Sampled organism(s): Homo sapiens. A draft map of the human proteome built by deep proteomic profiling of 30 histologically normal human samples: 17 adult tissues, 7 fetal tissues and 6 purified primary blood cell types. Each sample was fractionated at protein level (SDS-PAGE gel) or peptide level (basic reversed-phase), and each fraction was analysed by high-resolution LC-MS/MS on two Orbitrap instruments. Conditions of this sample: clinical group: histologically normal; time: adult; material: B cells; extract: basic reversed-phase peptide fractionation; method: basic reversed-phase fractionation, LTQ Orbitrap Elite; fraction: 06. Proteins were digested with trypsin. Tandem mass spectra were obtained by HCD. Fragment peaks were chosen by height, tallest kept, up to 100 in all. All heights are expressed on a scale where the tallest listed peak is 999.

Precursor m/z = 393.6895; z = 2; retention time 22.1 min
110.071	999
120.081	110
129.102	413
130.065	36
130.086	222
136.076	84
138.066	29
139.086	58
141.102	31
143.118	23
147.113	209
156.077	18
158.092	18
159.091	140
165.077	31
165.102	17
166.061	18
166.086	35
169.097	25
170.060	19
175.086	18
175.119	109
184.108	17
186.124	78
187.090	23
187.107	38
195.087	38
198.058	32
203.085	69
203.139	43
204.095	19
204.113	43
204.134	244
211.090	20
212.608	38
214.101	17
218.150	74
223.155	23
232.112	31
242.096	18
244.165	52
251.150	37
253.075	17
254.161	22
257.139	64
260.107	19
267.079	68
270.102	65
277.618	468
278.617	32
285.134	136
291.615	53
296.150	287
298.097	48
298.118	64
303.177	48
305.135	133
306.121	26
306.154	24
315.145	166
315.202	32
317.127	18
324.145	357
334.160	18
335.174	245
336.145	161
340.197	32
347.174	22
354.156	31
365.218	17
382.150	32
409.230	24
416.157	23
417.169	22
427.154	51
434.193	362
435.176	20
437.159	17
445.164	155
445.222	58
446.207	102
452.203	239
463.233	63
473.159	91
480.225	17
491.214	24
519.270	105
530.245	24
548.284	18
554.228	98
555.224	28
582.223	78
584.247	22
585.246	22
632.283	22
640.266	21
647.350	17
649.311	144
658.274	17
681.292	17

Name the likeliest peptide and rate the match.
HWQMGK
Estimated confidence: confident

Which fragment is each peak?
110.071 H immonium
129.102 y1-H2O
130.086 y1-NH3
147.113 y1
159.091 W immonium
186.124 y2-H2O
187.107 y2-NH3
204.134 y2
232.112 internal QM-CO
260.107 internal QM
296.150 a2
315.145 internal WQ
317.127 internal QMG
324.145 b2
335.174 y3
434.193 b3-H2O
435.176 b3-NH3
445.222 y4-H2O
446.207 y4-NH3
452.203 b3
463.233 y4
632.283 y5-NH3
640.266 b5
649.311 y5